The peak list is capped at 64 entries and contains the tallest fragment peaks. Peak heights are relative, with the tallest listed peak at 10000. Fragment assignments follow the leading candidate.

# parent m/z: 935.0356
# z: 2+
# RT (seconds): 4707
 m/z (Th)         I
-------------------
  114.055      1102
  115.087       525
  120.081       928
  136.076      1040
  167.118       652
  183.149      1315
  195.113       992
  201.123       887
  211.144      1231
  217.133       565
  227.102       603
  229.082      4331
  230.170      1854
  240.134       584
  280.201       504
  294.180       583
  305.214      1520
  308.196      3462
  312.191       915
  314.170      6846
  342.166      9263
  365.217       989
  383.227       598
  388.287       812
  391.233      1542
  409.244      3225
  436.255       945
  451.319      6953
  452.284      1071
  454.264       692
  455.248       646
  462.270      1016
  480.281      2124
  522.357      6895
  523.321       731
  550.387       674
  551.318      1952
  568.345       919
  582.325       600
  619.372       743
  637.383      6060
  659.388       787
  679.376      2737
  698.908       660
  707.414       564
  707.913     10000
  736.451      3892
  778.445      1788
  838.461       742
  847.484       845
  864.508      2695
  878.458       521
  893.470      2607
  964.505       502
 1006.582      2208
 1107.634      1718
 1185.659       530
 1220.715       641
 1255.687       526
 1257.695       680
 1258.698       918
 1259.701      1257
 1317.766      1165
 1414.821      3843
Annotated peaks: y1+ at 451.319; y2+ at 522.357; y3+ at 637.383; y4+ at 736.451; y5+ at 864.508; y7+ at 1006.582; y8+ at 1107.634; y9+ at 1220.715; y10+ at 1317.766; y10++ at 659.388; y11+ at 1414.821; y11++ at 707.913; b1+ at 114.055; b2+ at 229.082; b3+ at 342.166; b4+ at 455.248; y3-H2O+ at 619.372; y5-NH3+ at 847.484; y11-H2O++ at 698.908; a3+ at 314.170; PP-CO internal at 167.118; LP-CO internal at 183.149; PP internal at 195.113; LP internal at 211.144; PLT-H2O internal at 294.180; LPP internal at 308.196; PLT internal at 312.191; PLTA internal at 383.227; PPLT internal at 409.244; PLTAA internal at 454.264; PPLTA internal at 480.281; PPLTAA internal at 551.318; PLTAAQ internal at 582.325; intact tag at 305.214
Sequence: (+42.01)-ADLLPPLTAAQVDAK(+304.21)
ID confidence: 99%
Other possibilities: n/a
Molecular formula: C78[13C]7H142N18[15N]2O26
Theoretical neutral mass: 1868.0580 Da
Error: -0.7 ppm
Matched intensity: 76%
Order not fixed by the main ion series: none

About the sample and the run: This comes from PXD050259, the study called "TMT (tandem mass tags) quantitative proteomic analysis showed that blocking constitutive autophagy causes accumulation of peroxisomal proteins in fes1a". organism=Arabidopsis thaliana. Sample details: material: seedlings; medium: MS solid medium. Enzymatic digestion was performed using trypsin. MS2 spectra: HCD, acquired on Q Exactive HF.